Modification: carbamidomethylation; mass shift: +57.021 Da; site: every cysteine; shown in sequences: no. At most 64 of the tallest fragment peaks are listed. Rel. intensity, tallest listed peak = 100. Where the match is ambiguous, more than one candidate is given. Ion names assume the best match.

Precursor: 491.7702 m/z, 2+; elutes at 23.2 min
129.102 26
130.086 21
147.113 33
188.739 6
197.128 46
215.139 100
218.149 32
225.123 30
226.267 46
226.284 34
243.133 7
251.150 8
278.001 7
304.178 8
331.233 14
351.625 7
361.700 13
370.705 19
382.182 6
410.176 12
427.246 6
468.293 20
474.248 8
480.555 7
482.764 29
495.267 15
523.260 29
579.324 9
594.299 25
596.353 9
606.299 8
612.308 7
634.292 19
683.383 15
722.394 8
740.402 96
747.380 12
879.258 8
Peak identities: 147.113 y1 +K, 218.149 y2 +A, 331.233 y3 +L, 468.293 y4 +H, 596.353 y5 +Q, 683.383 y6 +S, 740.402 y7 +G, 370.705 y7++, 427.246 y8++ +L, 243.133 b2 +EL, 129.102 y1-H2O, 130.086 y1-NH3, 579.324 y5-NH3, 722.394 y7-H2O, 361.700 y7-H2O++, 225.123 b2-H2O, 634.292 b6-H2O, 747.380 b7-H2O, 215.139 a2, 482.764 prec-H2O++, 251.150 internal HL, 410.176 internal GSQH
Proposed peptide: ELGSQHLAK (0.99)
PTMs: none | Mass error: +1.5 ppm | Intensity explained: 67% | Backbone bonds with an ion: 8 of 8 | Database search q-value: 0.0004 | Protein match: MI domain-containing protein (CHLRE_12g529950v5, A0A2K3D4R1) | Observed mass: 981.526 Da

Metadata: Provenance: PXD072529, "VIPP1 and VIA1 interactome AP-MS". Species listed for the study: Synechocystis sp. PCC 6803 and Chlamydomonas reinhardtii. Recorded for this sample: extract: co-immunoprecipitation eluate, in-gel trypsin digest. Protease used: trypsin. Fragmentation: HCD.